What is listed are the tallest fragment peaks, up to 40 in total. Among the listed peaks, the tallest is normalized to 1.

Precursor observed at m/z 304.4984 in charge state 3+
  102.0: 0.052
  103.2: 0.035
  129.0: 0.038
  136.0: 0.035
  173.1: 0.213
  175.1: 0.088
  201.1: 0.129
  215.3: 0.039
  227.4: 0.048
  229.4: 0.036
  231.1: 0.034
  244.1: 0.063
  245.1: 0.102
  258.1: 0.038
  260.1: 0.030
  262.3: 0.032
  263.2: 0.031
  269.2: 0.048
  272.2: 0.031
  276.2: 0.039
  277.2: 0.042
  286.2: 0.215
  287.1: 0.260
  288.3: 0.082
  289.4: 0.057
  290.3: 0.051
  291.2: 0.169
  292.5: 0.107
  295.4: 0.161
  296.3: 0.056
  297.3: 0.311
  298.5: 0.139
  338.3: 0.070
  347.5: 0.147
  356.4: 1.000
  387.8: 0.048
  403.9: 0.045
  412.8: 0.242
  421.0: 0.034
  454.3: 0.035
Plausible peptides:
- SLKEYGSK (prob. 95%)
PTMs: none; Elemental formula: C40H66N10O14; Theoretical neutral mass: 910.4760 Da; Matched intensity: 44%; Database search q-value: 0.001; Neutral mass: 910.473 Da; Order not shown by the fragments: G6-K8
Fragment matches:
m/z 136.0: imm(Y)
m/z 173.1: a2
m/z 201.1: b2
m/z 291.2: y3
m/z 292.5: y5(2+)
m/z 356.4: y6(2+)
m/z 412.8: y7(2+)
m/z 454.3: y4

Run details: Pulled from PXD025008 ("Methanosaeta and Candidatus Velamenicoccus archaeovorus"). Conditions of this sample: run type: fraction series; organism: Methanosaeta and Candidatus Velamenicoccus archaeovorus (enrichment culture); material: cells; medium: methanogenic medium with limonene as carbon source; extract: 10 000 S pellet (10kS cells); fraction: gel slice 01. Peptides were generated by digestion with trypsin. Instrument: LTQ Orbitrap Velos (fragmentation by CID). Low-resolution MS/MS; allow 0.5 m/z on fragment masses.